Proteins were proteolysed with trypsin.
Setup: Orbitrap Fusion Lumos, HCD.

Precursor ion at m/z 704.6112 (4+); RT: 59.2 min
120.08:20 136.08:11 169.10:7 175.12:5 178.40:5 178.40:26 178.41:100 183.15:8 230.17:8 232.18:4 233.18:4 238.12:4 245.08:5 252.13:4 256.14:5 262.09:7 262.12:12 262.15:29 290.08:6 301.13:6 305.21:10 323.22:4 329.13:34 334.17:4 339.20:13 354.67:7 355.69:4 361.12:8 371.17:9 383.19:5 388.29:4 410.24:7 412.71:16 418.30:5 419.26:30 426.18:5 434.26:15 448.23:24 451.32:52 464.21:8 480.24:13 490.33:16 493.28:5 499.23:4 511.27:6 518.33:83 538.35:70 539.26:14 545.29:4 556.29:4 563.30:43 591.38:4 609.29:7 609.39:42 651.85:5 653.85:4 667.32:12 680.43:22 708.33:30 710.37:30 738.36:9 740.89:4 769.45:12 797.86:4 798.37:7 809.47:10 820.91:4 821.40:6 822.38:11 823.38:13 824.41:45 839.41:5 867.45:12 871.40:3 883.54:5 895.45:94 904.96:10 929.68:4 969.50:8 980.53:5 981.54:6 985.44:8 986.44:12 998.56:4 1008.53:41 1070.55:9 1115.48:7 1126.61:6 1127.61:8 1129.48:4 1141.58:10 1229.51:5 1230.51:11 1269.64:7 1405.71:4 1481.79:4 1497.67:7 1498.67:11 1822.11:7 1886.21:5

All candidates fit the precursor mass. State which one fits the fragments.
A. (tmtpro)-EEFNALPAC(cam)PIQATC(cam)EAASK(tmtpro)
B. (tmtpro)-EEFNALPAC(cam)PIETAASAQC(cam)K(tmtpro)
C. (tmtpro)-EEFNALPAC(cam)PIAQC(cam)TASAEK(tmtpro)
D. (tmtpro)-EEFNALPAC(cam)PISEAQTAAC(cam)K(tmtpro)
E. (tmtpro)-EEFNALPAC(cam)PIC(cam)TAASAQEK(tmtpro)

(tmtpro)-EEFNALPAC(cam)PIQATC(cam)EAASK(tmtpro), option A. The b and y ions that match come to 15 for A, 8 for B, 10 for C, 8 for D and 8 for E.

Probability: 99%
Labelled peaks: [(120.08, "Imm-F"), (305.21, "intact tag"), (329.13, "int(PAC(cam))"), (339.20, "int(PIQ)"), (361.12, "int(C(cam)EA)"), (371.17, "int(C(cam)PI)"), (410.24, "int(PIQA)"), (426.18, "int(PAC(cam)P)"), (434.26, "b1"), (451.32, "y1"), (499.23, "int(C(cam)PIQ)"), (538.35, "y2"), (539.26, "int(PAC(cam)PI)"), (545.29, "b2-H2O"), (563.30, "b2"), (591.38, "y3-H2O"), (609.39, "y3"), (667.32, "int(PAC(cam)PIQ)"), (680.43, "y4"), (710.37, "b3"), (809.47, "y5"), (824.41, "b4"), (867.45, "a5"), (895.45, "b5"), (969.50, "y6"), (980.53, "a6"), (1008.53, "b6"), (1070.55, "y7"), (1141.58, "y8"), (1269.64, "y9")]